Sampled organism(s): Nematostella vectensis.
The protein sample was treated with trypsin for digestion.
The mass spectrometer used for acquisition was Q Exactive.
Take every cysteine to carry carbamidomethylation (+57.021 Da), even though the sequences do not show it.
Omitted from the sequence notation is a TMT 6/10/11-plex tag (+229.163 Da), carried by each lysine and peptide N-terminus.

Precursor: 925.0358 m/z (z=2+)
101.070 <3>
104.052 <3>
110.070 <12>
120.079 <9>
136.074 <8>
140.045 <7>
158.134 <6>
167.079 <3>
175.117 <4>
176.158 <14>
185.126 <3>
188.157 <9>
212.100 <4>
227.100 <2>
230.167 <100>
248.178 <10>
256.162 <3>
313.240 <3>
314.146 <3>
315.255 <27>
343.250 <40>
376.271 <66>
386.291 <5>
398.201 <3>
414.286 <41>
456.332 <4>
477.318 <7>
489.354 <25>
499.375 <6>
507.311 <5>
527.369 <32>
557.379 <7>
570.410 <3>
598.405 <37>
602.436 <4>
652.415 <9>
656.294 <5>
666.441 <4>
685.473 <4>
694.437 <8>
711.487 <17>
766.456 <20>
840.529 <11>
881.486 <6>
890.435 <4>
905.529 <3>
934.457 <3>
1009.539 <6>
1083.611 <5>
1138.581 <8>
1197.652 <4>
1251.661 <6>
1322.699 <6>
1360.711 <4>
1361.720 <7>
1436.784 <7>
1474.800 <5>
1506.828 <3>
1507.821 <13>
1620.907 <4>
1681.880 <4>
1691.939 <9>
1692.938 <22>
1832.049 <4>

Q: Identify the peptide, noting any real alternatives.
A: IALAIEQDNYIK
Chance of being right: 99%

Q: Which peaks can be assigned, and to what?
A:
376.271 y1
489.354 y2
652.415 y3
766.456 y4
881.486 y5
1009.539 y6
1138.581 y7
1251.661 y8
1322.699 y9
1506.828 y11
343.250 b1
414.286 b2
527.369 b3
598.405 b4
711.487 b5
840.529 b6
1083.611 b8
1197.652 b9
1360.711 b10
315.255 a1
386.291 a2
499.375 a3
570.410 a4
185.126 int. AL
256.162 int. ALA
101.070 immonium Q
136.074 immonium Y
230.167 intact tag